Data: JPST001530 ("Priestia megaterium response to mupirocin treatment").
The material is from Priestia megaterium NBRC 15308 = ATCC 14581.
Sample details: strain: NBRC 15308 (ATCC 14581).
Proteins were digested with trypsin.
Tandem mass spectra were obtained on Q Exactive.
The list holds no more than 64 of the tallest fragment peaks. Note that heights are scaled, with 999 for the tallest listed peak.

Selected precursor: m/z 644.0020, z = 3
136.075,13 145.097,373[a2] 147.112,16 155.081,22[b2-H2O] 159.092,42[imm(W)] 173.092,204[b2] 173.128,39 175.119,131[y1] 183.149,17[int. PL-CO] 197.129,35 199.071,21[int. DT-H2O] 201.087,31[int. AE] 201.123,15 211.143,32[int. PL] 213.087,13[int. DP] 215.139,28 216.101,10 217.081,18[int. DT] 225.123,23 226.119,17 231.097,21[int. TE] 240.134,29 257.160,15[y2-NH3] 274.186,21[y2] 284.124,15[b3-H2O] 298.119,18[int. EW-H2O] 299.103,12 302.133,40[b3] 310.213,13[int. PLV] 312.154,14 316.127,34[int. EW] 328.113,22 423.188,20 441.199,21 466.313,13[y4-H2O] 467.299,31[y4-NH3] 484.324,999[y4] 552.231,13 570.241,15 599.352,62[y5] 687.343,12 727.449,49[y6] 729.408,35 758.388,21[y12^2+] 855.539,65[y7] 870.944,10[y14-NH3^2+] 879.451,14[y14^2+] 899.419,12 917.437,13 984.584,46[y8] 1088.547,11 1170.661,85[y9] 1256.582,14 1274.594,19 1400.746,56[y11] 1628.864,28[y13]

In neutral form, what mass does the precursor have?
1928.984 Da, found by subtracting 1.00728 from the m/z and multiplying the difference by 3.

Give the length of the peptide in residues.
Length: 16 residues.

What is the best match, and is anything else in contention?
1. TAELDTEWEKKDPLVR: near certain

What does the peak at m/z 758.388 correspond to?
m/z 758.388 is due to y12^2+, that is, the last 12 residues (DTEWEKKDPLVR), charge 2+.

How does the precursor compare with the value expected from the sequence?
The computed m/z is 644.0021; the error is therefore -0.1 ppm.

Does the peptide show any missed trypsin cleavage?
The number of missed sites is 2: after K10 and K11.

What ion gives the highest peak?
The peak at m/z 484.324 is the ion y4, which here means the last 4 residues (PLVR), charge 1+.